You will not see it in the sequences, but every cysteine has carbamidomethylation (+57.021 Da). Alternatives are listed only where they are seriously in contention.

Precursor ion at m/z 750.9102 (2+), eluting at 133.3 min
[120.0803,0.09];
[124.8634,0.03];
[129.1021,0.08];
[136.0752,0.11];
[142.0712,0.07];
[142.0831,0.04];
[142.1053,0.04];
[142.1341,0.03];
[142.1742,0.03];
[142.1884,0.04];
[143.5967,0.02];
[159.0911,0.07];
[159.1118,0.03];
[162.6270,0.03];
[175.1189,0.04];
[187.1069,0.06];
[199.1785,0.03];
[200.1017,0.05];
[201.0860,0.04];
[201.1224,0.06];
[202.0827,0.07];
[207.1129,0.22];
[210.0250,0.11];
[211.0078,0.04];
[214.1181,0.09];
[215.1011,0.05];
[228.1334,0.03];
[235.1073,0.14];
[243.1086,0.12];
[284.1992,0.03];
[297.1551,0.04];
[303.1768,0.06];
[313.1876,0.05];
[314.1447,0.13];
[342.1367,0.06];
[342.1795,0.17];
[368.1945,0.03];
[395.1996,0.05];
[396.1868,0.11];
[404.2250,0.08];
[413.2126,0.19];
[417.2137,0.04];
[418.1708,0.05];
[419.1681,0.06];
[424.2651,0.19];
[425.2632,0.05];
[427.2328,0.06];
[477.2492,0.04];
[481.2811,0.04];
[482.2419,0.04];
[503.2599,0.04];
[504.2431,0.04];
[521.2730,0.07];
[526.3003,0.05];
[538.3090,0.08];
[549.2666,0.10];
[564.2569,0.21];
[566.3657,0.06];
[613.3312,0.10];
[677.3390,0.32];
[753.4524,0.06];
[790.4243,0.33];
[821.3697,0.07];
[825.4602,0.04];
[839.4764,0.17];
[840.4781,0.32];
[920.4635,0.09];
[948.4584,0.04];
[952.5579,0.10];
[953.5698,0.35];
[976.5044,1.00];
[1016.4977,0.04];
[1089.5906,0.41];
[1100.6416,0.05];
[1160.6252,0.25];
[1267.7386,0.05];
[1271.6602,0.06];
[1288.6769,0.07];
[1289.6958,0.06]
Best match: SFSNIISTLNPTAK[+8.0142]
Probability correct: 0.65
Annotation: 120.08 F immonium; 207.11 a2+; 235.11 b2+; 418.17 b4-H2O+; 424.27 y4+; 521.27 a5+; 538.31 y5+; 549.27 b5+; 839.48 y8+; 952.56 y9+

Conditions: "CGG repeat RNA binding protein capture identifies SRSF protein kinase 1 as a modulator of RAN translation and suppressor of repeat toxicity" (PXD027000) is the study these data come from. Species sampled: Homo sapiens. Recorded for this sample: strain: HEK293T; material: cells; extract: FLAG pull-down of PP7-tagged RNA. Proteolysis was carried out with trypsin. The spectra come from Orbitrap Fusion, and fragmentation was by HCD.